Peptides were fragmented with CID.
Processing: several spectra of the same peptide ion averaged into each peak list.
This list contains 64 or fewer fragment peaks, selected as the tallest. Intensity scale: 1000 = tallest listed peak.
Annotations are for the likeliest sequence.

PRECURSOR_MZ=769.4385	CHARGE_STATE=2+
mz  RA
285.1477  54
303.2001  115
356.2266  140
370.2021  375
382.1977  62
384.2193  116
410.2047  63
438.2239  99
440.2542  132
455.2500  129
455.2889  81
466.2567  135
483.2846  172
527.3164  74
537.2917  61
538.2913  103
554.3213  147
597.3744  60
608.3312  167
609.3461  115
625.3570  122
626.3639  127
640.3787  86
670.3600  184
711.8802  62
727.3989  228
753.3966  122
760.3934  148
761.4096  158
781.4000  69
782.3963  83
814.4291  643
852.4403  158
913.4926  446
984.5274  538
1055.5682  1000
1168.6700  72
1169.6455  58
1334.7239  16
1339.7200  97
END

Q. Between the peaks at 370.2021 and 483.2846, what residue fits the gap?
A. Peak-to-peak difference 113.0825; matches leucine or isoleucine (L/I), residue mass 113.0841.

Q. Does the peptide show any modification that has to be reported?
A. None to report.

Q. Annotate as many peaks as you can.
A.
int(GNI)	285.1477
y3	303.2001
b4	370.2021
int(VGNI)	384.2193
y4	440.2542
a5	455.2889
b5-NH3	466.2567
b5	483.2846
b6-NH3	537.2917
b6	554.3213
b7-NH3	608.3312
b7	625.3570
y14 2+	670.3600
y7	727.3989
y8	814.4291
y9	913.4926
y10	984.5274
y11	1055.5682
b14	1334.7239
y14	1339.7200

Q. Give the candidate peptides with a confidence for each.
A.
1) VVGNIAAVSSSLHVGK (prob. 99%)

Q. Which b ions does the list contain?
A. b4, b5, b6, b7 and b14.

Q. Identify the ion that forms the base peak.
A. m/z 1055.5682 is identified as y11, representing the last 11 residues (AAVSSSLHVGK), charge 1+.